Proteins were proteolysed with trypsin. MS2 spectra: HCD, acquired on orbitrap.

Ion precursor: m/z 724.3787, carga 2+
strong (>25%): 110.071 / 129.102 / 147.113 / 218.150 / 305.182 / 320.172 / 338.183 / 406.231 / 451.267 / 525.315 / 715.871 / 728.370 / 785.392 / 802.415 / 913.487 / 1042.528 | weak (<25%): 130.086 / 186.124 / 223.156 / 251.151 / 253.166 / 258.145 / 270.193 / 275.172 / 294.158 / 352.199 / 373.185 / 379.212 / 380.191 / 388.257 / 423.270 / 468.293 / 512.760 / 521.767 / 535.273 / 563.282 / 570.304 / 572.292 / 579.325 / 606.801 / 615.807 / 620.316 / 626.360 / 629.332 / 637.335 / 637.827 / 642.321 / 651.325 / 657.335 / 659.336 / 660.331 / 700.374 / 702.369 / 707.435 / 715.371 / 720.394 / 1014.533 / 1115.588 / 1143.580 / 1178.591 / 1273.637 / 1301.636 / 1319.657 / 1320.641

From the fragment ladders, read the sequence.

The neutral mass calculated from the precursor m/z 724.3787 and charge 2+ is 1446.743 Da.

y fragments, read from the C-terminus, starting with one water and one proton (19.018):
y1 147.113: +128.095 = K
y2 218.150: +71.037 = A
y3 305.182: +87.032 = S
y4 406.231: +101.049 = T
y5 535.273: +129.042 = E
y7 720.394: +185.121 = possibly G + K (order not shown)
From: last y ion; to: whole peptide (MH+); difference: 727.36 = a gap that this step does not resolve

The b series is read from the N-terminus and starts from a proton (1.007):
b2 270.193: +269.186 = possibly L/I + R (order not shown)
b? 570.304: +300.111 = possibly H + Y, or N + W (order not shown)
b? 657.335: +87.031 = S
b? 728.370: +71.035 = A
b? 785.392: +57.022 = G
b? 913.487: +128.095 = K
b? 1042.528: +129.041 = E
b? 1143.580: +101.052 = T
b? 1301.636: +158.056 = possibly A + S, or G + T (order not shown)
From the end of the b ladder to the whole peptide (MH+, less water): 128.10 = K

The steps fix [269.186][300.111]SAGKETSAK, where a mass stands for residues that they leave open.

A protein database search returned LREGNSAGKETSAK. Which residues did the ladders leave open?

- LR: calculated 269.185, observed 269.186
- EGN: calculated 300.107, observed 300.111
Its calculated mass is 1446.743 Da, and the precursor gives 1446.743.

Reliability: 0.99
Peak assignments:
129.102  y1-H2O
130.086  y1-NH3
147.113  y1
186.124  internal GK
218.150  y2
253.166  b2-NH3
258.145  internal KE
270.193  b2
305.182  y3
406.231  y4
512.760  b10-H2O^2
521.767  b10^2
535.273  y5
563.282  b11-H2O^2
570.304  b5
572.292  b11^2
606.801  b12-H2O^2
615.807  b12^2
642.321  b13-H2O^2
651.325  b13^2
657.335  b6
700.374  a7
715.371  parent-H2O^2
715.871  parent-NH3^2
720.394  y7
728.370  b7
785.392  b8
913.487  b9
1014.533  a10
1042.528  b10
1115.588  a11
1143.580  b11
1301.636  b13